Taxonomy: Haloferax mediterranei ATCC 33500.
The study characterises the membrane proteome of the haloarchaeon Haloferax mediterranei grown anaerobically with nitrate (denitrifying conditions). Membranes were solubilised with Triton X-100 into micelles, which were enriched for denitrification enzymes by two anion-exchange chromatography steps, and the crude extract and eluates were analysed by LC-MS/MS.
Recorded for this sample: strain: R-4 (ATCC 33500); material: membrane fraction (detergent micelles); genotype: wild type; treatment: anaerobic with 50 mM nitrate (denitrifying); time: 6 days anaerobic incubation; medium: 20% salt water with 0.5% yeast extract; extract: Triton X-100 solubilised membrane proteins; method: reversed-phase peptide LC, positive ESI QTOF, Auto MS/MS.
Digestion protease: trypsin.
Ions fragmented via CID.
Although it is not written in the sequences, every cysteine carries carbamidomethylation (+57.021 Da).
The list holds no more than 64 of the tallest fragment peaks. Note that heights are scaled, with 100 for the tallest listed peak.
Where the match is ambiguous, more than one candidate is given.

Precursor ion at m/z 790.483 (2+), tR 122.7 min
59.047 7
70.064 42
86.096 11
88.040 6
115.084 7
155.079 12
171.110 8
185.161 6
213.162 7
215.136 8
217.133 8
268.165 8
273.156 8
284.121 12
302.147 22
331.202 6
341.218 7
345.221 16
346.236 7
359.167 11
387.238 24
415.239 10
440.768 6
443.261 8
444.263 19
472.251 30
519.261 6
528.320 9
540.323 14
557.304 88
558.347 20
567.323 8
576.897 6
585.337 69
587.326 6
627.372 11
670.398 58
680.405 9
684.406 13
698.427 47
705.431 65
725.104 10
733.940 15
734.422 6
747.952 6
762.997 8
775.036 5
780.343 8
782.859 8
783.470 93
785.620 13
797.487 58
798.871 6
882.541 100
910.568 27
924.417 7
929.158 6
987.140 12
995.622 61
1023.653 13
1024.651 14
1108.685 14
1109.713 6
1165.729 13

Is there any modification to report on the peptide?
No.

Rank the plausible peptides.
IGPFGLLVIIPDAVR
Certainty: confident, 99%

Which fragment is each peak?
- immonium P, 70.064
- immonium L/I, 86.096
- immonium D, 88.040
- int. GP, 155.079
- b2, 171.110
- b3, 268.165
- int. PDA, 284.121
- int. GPF, 302.147
- y3, 345.221
- a4, 387.238
- b4, 415.239
- b5, 472.251
- int. PFGLL, 528.320
- y5, 557.304
- b6-H2O, 567.323
- b6, 585.337
- y6, 670.398
- b7-H2O, 680.405
- b7, 698.427
- y13++, 705.431
- y14++, 733.940
- y7, 783.470
- b8, 797.487
- y8, 882.541
- b9, 910.568
- y9, 995.622
- b10, 1023.653
- b10 iso1, 1024.651
- y11, 1165.729

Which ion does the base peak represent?
Peak at m/z 882.541, assigned y8: the last 8 residues (VIIPDAVR), charge 1+.

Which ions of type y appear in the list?
y3, y5, y6, y7, y8, y9, y11, y13 and y14.

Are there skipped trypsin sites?
No.

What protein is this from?
NADH dehydrogenase (nuoH, I3R387), residues 66 to 80.